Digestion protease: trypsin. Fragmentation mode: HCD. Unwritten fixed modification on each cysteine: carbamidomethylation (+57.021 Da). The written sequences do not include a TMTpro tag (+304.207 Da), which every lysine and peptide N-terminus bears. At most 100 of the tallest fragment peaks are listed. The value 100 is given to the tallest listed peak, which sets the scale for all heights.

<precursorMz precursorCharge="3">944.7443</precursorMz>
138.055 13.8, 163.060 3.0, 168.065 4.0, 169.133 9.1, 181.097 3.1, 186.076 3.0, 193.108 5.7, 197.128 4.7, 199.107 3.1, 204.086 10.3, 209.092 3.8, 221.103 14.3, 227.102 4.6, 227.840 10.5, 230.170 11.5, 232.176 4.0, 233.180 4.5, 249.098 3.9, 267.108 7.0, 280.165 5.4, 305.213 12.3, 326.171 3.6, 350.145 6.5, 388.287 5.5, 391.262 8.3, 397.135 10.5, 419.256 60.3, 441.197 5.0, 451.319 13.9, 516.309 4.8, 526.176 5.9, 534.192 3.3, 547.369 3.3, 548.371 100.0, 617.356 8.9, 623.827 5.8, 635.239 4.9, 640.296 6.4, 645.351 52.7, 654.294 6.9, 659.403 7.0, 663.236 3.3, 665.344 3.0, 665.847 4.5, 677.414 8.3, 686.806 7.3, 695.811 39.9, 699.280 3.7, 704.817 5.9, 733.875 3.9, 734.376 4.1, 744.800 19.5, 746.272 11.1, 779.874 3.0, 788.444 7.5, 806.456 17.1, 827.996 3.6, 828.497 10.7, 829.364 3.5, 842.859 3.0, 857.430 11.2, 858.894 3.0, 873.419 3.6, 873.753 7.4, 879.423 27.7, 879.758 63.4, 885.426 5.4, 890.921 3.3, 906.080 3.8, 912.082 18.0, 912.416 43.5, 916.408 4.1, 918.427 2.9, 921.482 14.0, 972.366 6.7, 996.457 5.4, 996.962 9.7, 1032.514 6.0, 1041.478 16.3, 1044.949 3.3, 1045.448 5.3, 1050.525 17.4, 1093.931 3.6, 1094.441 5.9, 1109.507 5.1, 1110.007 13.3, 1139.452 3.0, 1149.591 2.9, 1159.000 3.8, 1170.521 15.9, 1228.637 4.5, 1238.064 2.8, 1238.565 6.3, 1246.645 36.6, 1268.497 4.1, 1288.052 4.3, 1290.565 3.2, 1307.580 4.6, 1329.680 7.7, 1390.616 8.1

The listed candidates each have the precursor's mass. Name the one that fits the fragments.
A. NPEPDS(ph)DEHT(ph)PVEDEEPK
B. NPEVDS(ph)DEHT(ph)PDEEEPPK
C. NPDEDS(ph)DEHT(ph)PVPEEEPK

Candidate A. b and y ions matched in the spectrum: 16 for A, 6 for B and 6 for C.

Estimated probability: 99%
Matched peaks: 451.319 is y1 | 548.371 is y2 | 677.414 is y3 | 806.456 is y4 | 921.482 is y5 | 1050.525 is y6 | 1149.591 is y7 | 1246.645 is y8 | 623.827 is y8++ | 1094.441 is y15++ | 419.256 is b1 | 516.309 is b2 | 645.351 is b3 | 857.430 is b5 | 1139.452 is b7 | 1268.497 is b8 | 659.403 is y3-H2O | 788.444 is y4-H2O | 1032.514 is y6-H2O | 1228.637 is y8-H2O | 1329.680 is y9-H3PO4 | 665.344 is y9-H3PO4++ | 733.875 is y10-H3PO4++ | 1045.448 is y15-H3PO4++ | 1041.478 is b7-H3PO4 | 1170.521 is b8-H3PO4 | 1307.580 is b9-H3PO4 | 654.294 is b9-H3PO4++ | 744.800 is b10-H3PO4++ | 842.859 is b12-H3PO4++ | 1093.931 is b16-H3PO4++ | 391.262 is a1 | 617.356 is a3 | 912.082 is p-H3PO4+++ | 169.133 is int(PV-CO) | 197.128 is int(PV) | 199.107 is int(PE-CO) | 209.092 is int(PE-H2O) | 227.102 is int(PE) | 249.098 is int(EH-H2O) | 267.108 is int(EH) | 326.171 is int(PVE) | 441.197 is int(PVED) | 699.280 is int(PVEDEE) | 305.213 is tag ion | 665.847 is y9-H3PO4++ isotope | 734.376 is y10-H3PO4++ isotope | 912.416 is p-H3PO4+++ isotope